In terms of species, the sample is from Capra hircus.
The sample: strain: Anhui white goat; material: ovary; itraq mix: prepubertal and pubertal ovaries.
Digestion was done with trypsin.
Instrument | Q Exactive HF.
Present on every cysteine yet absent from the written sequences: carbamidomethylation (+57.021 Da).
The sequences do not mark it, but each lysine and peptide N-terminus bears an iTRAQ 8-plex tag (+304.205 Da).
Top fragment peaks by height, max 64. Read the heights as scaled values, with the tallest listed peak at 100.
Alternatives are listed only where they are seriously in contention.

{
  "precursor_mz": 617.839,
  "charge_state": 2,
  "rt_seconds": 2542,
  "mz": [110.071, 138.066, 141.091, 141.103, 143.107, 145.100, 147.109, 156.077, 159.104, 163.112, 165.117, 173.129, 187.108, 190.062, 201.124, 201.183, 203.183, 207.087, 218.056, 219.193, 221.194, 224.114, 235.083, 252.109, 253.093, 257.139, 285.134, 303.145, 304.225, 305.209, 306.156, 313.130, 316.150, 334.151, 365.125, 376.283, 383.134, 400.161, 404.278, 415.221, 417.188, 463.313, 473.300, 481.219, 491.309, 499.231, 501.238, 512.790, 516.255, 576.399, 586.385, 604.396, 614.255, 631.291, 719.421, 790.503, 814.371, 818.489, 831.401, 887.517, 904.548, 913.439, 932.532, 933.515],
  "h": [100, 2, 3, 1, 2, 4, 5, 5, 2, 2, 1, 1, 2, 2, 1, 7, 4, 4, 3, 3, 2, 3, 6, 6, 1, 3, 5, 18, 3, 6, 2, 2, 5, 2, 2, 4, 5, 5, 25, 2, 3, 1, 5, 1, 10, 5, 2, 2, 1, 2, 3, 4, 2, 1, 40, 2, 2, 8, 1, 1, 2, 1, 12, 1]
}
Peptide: VSLDVNHF (prob. 99%)
Mods: only the fixed ones; Calculated monoisotopic mass: 1233.6660 Da; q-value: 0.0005; Measured neutral mass: 1233.663 Da; Residues whose order the peaks leave open: H7-F8
Assignments:
110.071 imm H
719.421 b4
404.278 b1
303.145 y2
932.532 b6
491.309 b2
818.489 b5
252.109 internal NH
305.209 tag ion
400.161 y3-17
473.300 b2-18
285.134 y2-18
499.231 y4-17
316.150 y5(2+)
376.283 a1
604.396 b3
417.188 y3
224.114 internal NH-28
586.385 b3-18
576.399 a3
614.255 y5-17
814.371 y7-17
415.221 internal SLDV
173.129 internal SL-28
631.291 y5
201.124 internal SL
463.313 a2
516.255 y4
831.401 y7